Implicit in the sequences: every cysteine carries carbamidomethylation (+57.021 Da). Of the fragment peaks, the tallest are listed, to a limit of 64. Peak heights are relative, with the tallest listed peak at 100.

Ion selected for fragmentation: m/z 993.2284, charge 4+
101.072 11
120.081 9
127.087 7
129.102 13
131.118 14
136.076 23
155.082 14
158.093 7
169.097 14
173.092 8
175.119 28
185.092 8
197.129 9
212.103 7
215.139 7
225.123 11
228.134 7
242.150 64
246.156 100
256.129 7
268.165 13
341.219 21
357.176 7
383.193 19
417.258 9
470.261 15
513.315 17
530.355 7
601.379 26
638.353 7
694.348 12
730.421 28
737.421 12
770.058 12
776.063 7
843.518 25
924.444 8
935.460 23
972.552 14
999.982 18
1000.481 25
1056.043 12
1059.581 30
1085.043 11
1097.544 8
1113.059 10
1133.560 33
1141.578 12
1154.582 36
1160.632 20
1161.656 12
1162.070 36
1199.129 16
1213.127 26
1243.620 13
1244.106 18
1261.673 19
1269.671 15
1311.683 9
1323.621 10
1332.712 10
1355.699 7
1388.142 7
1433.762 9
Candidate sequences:
  LQVEPAVDTSGVQCYGPGIEGQGVFREATTEFSVDAR 0.90
Modified residues: only the fixed ones
Monoisotopic mass: 3968.8851 Da
Explained intensity: 55%
Protein: Filamin-A (FLNA, P21333)
Precursor neutral mass: 3968.884 Da
Order taken from the database: L1-Q2, P5-A6, D8-G11, V12-Q13, C14-Y15, G18-I19, G21-T29, T30-E31, F32-D35
Assignments:
101.072 11 imm. Q
120.081 9 imm. F
127.087 7 internal-GP-CO
129.102 13 unassigned
131.118 14 unassigned
136.076 23 imm. Y
155.082 14 internal-GP
158.093 7 y1-NH3
169.097 14 internal-PA
173.092 8 internal-AT
175.119 28 y1
185.092 8 unassigned
197.129 9 unassigned
212.103 7 internal-GPG
215.139 7 unassigned
225.123 11 b2-NH3
228.134 7 internal-QV
242.150 64 b2
246.156 100 y2
256.129 7 unassigned
268.165 13 internal-PAV
341.219 21 b3
357.176 7 internal-QVE
383.193 19 internal-PAVD
417.258 9 unassigned
470.261 15 b4
513.315 17 unassigned
530.355 7 unassigned
601.379 26 unassigned
638.353 7 b6
694.348 12 y6
730.421 28 unassigned
737.421 12 b7
770.058 12 unassigned
776.063 7 unassigned
843.518 25 unassigned
924.444 8 y8
935.460 23 y17++
972.552 14 unassigned
999.982 18 y18++
1000.481 25 y18++ 13C
1056.043 12 unassigned
1059.581 30 unassigned
1085.043 11 y20++
1097.544 8 b11
1113.059 10 unassigned
1133.560 33 y21++
1141.578 12 unassigned
1154.582 36 unassigned
1160.632 20 unassigned
1161.656 12 unassigned
1162.070 36 y22++
1199.129 16 unassigned
1213.127 26 unassigned
1243.620 13 unassigned
1244.106 18 unassigned
1261.673 19 unassigned
1269.671 15 unassigned
1311.683 9 unassigned
1323.621 10 y24++
1332.712 10 unassigned
1355.699 7 unassigned
1388.142 7 unassigned
1433.762 9 unassigned

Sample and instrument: Biological source: Homo sapiens. Conditions of this sample: material: peripheral blood mononuclear cells; treatment: inflammatory stimulation plus dexamethasone; extract: nuclear proteins; method: Q Exactive LC-MS/MS. Digested with trypsin. Peptide fragmentation: HCD.